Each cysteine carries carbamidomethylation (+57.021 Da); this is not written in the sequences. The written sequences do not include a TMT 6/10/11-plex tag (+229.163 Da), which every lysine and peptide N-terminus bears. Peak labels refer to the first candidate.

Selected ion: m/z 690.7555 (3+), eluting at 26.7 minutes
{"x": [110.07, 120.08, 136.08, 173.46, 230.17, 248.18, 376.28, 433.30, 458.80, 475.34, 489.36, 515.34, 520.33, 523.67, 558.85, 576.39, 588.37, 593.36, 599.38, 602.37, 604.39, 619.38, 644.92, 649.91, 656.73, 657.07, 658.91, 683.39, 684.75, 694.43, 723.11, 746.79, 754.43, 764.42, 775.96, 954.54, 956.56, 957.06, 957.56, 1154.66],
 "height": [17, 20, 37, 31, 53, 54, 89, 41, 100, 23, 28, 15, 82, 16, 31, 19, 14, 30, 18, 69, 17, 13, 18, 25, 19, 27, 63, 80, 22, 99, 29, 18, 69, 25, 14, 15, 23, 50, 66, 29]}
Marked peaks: imm. Y at 136.08, cleaved tag at 230.17, y1 at 376.28, y2 at 433.30, b4²⁺ at 458.80, b5²⁺ at 515.34, y3 at 520.33, b6²⁺ at 558.85, b7-H2O²⁺ at 593.36, b7²⁺ at 602.37, b8-H2O²⁺ at 649.91, b8²⁺ at 658.91, y4 at 683.39, parent-H2O³⁺ at 684.75, b9²⁺ at 694.43, y5 at 754.43, b10²⁺ at 775.96, y7 at 954.54, y9 at 1154.66
ID: TKLDLSSLAYSGK - 99%
Modified residues: only the fixed ones; Chemical formula: C85[13C]12H163N18[15N]3O27; Mass error: +5.1 ppm; Intensity explained: 64%; Cleavages seen: 9 of 12; Protein: Frataxin, mitochondrial (FXN, Q16595); Order taken from the database: T1-D4

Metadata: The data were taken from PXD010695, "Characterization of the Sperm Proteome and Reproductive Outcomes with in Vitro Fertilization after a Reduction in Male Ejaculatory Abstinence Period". Derived from Homo sapiens. Conditions of this sample: material: sperm from semen; clinical group: normal. The sample was digested using trypsin. Instrument = Orbitrap Fusion; fragmentation = HCD.